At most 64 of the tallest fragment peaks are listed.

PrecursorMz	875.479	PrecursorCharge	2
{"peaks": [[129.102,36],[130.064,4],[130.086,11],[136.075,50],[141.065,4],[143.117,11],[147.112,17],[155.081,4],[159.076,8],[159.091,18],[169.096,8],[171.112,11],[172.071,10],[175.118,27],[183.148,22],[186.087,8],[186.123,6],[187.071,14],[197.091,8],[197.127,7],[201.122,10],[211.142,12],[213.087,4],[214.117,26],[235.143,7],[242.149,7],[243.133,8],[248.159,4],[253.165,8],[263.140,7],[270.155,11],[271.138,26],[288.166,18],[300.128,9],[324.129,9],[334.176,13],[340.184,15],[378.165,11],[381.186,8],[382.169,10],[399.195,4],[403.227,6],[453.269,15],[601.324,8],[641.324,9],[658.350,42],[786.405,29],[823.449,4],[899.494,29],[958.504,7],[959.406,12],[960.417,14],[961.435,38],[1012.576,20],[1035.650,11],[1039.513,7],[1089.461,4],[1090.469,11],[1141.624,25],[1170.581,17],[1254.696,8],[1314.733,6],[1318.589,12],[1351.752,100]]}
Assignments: 175.118 [y1], 658.350 [y5], 786.405 [y6], 899.494 [y7], 1012.576 [y8], 1141.624 [y9], 1254.696 [y10], 1351.752 [y11], 214.117 [b2], 271.138 [b3], 399.195 [b4], 641.324 [y5-NH3], 197.091 [b2-NH3], 381.186 [b4-H2O], 382.169 [b4-NH3], 186.123 [a2], 300.128 [internal NGQ], 340.184 [internal PIE], 453.269 [internal PIEL]
Candidate sequences:
1. VNGQPIELIQPE[Carbamidomethyl]SLR, probability 70%
2. another sequence or form, probability 30%
Measured neutral mass: 1748.943 Da

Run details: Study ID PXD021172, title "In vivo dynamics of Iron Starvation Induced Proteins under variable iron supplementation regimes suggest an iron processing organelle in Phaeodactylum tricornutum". The sample under study is from Phaeodactylum tricornutum. Sample details: material: cells. The proteins had been digested by trypsin. Data acquired on Q Exactive Plus.